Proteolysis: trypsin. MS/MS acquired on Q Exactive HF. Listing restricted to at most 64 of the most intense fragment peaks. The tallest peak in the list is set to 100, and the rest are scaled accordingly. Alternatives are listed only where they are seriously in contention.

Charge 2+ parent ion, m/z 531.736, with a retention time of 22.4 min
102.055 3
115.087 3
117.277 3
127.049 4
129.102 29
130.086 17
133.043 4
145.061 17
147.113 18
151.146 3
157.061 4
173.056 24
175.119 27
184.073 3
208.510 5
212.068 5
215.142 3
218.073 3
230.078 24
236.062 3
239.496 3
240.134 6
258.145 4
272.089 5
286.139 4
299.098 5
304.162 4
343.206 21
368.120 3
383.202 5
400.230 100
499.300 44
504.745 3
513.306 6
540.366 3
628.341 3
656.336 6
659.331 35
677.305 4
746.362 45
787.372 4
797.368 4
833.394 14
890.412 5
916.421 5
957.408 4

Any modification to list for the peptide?
Yes - carbamidomethylation on C6.

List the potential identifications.
DGGSSC[Carbamidomethyl]VGPAR (99%)

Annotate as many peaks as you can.
y1 175.119, y3 343.206, y4 400.230, y5 499.300, y6 659.331, y7 746.362, y8 833.394, y9 890.412, b2 173.056, b3 230.078, y4-NH3 383.202, b3-H2O 212.068, b4-H2O 299.098, a2 145.061, C(cam) immonium 133.043

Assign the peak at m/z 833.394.
m/z 833.394 is labelled y8, which refers to the last 8 residues (SSCVGPAR), charge 1+.

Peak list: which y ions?
y1, y3, y4, y5, y6, y7, y8 and y9.

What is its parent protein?
Papilin (PAPLN, O95428), residues 59 to 69.

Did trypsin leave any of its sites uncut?
There are none.